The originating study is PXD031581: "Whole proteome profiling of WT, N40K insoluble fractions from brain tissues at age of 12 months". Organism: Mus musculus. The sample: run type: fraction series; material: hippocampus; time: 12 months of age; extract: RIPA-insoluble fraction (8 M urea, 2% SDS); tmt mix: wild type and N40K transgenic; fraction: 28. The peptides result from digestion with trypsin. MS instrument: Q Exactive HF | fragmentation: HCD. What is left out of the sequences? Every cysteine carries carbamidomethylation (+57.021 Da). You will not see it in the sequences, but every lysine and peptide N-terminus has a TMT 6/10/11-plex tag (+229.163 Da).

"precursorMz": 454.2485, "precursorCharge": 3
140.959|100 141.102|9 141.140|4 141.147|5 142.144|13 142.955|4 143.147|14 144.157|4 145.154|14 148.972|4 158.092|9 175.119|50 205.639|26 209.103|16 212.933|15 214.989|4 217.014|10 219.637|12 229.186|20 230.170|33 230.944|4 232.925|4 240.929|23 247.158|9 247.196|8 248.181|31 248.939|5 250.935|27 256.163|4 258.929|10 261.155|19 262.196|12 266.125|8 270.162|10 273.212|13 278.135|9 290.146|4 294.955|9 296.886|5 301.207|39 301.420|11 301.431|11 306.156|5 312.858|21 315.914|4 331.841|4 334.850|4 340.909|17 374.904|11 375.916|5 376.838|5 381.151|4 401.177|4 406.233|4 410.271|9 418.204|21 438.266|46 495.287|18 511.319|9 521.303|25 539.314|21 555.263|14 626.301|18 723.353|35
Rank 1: AHTVPAHQDR
Probability: 99%
Modified residues: only the fixed ones
Molecular formula: C55[13C]4H94N19[15N]O17
Theoretical neutral mass: 1359.7210 Da
Mass error: +1.9 ppm
Neutral mass: 1359.724 Da
Order not fixed by the main ion series: none
Explained peaks:
- y1-NH3, 158.09
- y1, 175.12
- b2++, 219.64
- whole tag, 230.17
- b3-H2O++, 261.16
- b3++, 270.16
- a1, 273.21
- y4++, 278.14
- y2, 290.15
- b1, 301.21
- internal PAH, 306.16
- internal HQD, 381.15
- y3-NH3, 401.18
- a2, 410.27
- y3, 418.20
- b2, 438.27
- a3, 511.32
- b3-H2O, 521.30
- b3, 539.31
- y4, 555.26
- y5, 626.30
- y6, 723.35